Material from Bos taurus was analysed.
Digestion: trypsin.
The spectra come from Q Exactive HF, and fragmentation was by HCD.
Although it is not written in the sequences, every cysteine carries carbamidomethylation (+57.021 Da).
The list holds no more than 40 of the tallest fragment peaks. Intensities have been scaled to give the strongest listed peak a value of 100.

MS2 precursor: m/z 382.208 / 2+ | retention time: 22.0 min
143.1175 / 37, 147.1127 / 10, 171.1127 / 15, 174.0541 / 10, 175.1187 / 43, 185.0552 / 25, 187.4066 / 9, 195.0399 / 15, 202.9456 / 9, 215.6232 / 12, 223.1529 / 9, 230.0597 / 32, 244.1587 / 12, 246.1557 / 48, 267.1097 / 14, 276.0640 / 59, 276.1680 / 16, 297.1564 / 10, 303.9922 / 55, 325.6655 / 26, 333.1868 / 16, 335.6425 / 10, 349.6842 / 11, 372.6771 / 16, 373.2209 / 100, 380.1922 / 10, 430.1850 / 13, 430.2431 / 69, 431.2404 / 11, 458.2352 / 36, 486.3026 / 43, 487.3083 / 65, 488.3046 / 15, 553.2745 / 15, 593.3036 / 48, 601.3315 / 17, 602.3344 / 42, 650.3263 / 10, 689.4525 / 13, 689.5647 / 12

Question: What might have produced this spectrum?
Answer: AVYPSAR
Certainty: 98%
Alternative assignments: none found

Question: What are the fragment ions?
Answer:
143.1175 → a(2)
171.1127 → b(2)
175.1187 → y(1)
215.6232 → y(4)^2
246.1557 → y(2)
297.1564 → y(5)^2
333.1868 → y(3)
430.2431 → y(4)
593.3036 → y(5)

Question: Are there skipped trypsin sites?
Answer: No site was missed.

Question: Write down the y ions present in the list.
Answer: y1, y2, y3, y4 and y5.

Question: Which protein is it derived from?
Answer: AP2-associated protein kinase 1 (AAK1, H2XJE8), residues 1081 to 1087.